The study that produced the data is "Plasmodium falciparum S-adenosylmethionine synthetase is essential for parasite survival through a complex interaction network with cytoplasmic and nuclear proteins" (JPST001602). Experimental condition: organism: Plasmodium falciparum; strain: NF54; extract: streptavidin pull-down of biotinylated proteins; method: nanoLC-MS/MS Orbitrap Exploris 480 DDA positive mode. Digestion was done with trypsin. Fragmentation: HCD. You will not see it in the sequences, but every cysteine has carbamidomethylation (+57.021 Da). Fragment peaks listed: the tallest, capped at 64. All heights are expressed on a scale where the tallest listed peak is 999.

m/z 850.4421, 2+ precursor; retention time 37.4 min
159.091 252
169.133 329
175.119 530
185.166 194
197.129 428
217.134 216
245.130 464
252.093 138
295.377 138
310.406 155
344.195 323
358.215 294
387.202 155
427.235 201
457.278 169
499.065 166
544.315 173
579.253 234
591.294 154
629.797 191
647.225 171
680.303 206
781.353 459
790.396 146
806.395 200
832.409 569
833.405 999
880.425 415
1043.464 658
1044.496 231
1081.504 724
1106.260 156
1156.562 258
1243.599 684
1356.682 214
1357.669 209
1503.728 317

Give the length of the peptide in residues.
Length: 15 residues.

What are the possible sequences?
{"VPFLSLYVTTCGNTK": "99%"}

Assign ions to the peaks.
| m/z | ion |
|---|---|
| 579.253 | y(5)+ |
| 680.303 | y(6)+ |
| 781.353 | y(7)+ |
| 880.425 | y(8)+ |
| 1043.464 | y(9)+ |
| 1156.562 | y(10)+ |
| 1243.599 | y(11)+ |
| 1356.682 | y(12)+ |
| 1503.728 | y(13)+ |
| 197.129 | b(2)+ |
| 344.195 | b(3)+ |
| 457.278 | b(4)+ |
| 544.315 | b(5)+ |
| 169.133 | a(2)+ |
| 217.134 | PF-CO internal |
| 245.130 | PF internal |
| 358.215 | PFL internal |

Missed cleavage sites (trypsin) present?
None.